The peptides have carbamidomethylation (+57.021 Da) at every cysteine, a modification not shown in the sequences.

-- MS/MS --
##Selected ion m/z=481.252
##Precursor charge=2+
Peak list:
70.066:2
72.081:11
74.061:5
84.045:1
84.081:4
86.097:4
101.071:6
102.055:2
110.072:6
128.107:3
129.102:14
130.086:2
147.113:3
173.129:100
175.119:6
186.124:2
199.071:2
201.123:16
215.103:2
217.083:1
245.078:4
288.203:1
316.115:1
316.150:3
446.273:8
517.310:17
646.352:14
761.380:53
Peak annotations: 175.119 y1 | 288.203 y2 | 446.273 y4 | 517.310 y5 | 646.352 y6 | 761.380 y7 | 201.123 b2 | 316.150 b3 | 74.061 a1 | 173.129 a2 | 215.103 internal VD | 217.083 internal DE-CO | 245.078 internal DE | 316.115 internal DEA | 72.081 V immonium | 84.045 E-H2O immonium | 86.097 L/I immonium | 102.055 E immonium
Rank 1: TVDEAGTIR (confidence 99%)
Calculated monoisotopic mass: 960.4876 Da; Intensity explained: 85%; Bonds covered: 6 of 8; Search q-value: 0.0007; Neutral mass: 960.489 Da

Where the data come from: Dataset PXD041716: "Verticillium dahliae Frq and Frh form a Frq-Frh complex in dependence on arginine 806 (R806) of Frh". The biological source of the sample is Verticillium dahliae JR2. Mycelia grown 2 days in simulated xylem medium in light; GFP-trap pull-down; chloroform-methanol extraction; trypsin digestion with RapiGest; StageTip cleanup; LC-MS/MS on Q Exactive HF (HCD); MaxQuant/Perseus label-free analysis. Sample details: strain: JR2; material: mycelium; medium: simulated xylem medium; time: 2 days; extract: GFP pull-down eluate. Protease: trypsin. MS/MS acquired on Q Exactive HF. Fragments with a clear isotope pattern were recalculated as singly charged ions.